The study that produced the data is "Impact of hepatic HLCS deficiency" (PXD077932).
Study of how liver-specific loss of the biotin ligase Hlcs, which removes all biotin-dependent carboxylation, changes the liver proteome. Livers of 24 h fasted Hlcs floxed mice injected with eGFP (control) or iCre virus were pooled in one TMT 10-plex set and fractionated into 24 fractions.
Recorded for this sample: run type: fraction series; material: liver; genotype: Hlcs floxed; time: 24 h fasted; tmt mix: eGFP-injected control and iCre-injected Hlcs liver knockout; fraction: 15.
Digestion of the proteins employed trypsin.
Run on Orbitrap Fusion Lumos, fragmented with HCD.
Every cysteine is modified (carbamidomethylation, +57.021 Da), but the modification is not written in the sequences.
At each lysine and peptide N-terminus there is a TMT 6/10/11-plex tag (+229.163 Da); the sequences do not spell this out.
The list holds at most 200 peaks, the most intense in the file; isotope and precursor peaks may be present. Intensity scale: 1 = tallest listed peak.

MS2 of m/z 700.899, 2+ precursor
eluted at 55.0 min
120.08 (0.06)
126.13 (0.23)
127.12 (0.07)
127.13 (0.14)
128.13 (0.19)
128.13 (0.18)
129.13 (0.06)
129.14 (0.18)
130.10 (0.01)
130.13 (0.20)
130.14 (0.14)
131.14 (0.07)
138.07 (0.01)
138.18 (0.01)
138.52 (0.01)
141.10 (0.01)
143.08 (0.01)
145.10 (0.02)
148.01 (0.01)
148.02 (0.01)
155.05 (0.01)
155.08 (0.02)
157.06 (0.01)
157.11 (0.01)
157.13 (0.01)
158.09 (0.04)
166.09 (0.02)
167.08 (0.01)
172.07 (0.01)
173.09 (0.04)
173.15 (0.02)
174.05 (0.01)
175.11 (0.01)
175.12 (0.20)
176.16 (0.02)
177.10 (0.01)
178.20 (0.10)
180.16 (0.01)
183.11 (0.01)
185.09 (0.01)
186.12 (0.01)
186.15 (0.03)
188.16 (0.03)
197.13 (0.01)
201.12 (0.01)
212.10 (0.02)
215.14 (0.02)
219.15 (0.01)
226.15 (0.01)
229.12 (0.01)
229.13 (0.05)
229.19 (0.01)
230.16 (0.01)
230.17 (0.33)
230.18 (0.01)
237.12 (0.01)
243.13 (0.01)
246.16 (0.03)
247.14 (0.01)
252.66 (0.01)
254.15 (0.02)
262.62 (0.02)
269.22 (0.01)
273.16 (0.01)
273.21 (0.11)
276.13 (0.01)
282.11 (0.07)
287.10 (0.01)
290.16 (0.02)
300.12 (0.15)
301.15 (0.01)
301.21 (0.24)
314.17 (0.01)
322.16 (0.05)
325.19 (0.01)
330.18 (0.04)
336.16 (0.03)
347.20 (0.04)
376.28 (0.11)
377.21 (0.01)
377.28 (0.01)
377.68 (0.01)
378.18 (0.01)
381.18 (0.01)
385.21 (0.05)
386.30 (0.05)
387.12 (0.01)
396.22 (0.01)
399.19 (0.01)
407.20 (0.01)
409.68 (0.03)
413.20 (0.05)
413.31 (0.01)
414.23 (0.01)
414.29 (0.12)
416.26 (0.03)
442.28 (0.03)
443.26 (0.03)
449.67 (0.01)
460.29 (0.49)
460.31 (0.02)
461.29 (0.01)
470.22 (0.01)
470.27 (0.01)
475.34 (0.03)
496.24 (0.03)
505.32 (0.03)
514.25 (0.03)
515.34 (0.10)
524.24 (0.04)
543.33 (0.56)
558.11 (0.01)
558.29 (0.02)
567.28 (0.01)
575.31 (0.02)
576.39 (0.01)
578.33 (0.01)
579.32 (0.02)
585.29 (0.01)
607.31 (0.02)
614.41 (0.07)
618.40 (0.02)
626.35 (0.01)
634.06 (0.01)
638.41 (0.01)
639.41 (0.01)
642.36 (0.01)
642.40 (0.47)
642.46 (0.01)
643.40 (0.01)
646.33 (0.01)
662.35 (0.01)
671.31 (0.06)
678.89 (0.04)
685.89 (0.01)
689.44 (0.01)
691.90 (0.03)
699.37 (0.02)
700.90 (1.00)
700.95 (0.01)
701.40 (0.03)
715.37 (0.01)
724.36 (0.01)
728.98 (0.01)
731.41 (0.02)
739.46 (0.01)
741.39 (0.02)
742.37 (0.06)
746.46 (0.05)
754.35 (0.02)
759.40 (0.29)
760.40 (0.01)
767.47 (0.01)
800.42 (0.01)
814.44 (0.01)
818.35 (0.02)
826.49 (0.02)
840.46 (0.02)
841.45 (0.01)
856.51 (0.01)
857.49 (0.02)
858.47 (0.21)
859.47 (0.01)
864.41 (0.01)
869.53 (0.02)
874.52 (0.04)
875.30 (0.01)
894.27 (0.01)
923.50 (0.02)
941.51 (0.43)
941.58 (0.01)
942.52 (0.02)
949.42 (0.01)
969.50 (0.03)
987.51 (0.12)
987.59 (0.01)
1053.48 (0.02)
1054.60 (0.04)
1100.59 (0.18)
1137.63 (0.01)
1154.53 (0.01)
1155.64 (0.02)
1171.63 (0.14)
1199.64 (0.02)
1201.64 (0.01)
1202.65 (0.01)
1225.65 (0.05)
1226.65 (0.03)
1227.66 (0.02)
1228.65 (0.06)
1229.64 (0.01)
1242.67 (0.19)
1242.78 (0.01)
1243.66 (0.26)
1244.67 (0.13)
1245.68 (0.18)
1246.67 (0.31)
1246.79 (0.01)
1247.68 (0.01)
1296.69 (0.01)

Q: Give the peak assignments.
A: y1 +R at 175.12, y2 +A at 246.16, y3 +T at 347.20, y4 +I at 460.29, y5 +D at 575.31, y6 +S at 662.35, y7 +P at 759.40, y8 +V at 858.47, y9 +E at 987.51, y10 +L at 1100.59, b1 +A at 301.21, b2 +L at 414.29, b3 +E at 543.33, b4 +V at 642.40, b5 +P at 739.46, b6 +S at 826.49, b7 +D at 941.51, b8 +I at 1054.60, b9 +T at 1155.64, y1-H2O at 157.11, y1-NH3 at 158.09, y2-NH3 at 229.13, y3-NH3 at 330.18, y4-H2O at 442.28, y4-NH3 at 443.26, y5-NH3 at 558.29, y7-H2O at 741.39, y7-NH3 at 742.37, y8-H2O at 840.46, y8-NH3 at 841.45, y9-H2O at 969.50, b7-H2O at 923.50, b9-H2O at 1137.63, a1 at 273.21, a2 at 386.30, a3 at 515.34, a4 at 614.41, precursor-H2O^2 at 691.90, precursor^2 at 700.90, internal TA-CO at 145.10, internal TA-H2O at 155.08, internal PS-H2O at 167.08, internal TA at 173.09, internal PS at 185.09, internal VP at 197.13, internal EV-CO at 201.12, internal IT at 215.14, internal EV at 229.12, internal LE at 243.13, internal PSD-H2O at 282.11, internal PSD at 300.12, internal VPSD at 399.19, internal EVPS at 413.20, internal PSDIT at 514.25, internal PSDITA at 585.29, tag ion at 230.17, reporter ion at 126.13, reporter ion at 127.12, reporter ion at 127.13, reporter ion at 128.13, reporter ion at 128.13, reporter ion at 129.13, reporter ion at 129.14, reporter ion at 130.13, reporter ion at 130.14, reporter ion at 131.14, y4 iso1 at 461.29, b4 iso1 at 643.40, precursor^2 iso1 at 701.40, y7 iso1 at 760.40, y8 iso1 at 859.47, b7 iso1 at 942.52

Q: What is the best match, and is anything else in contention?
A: ALEVPSDITAR
Estimated confidence: near certain, 99%

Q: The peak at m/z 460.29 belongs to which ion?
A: For m/z 460.29, the assignment is y4: the last 4 residues (ITAR), charge 1+.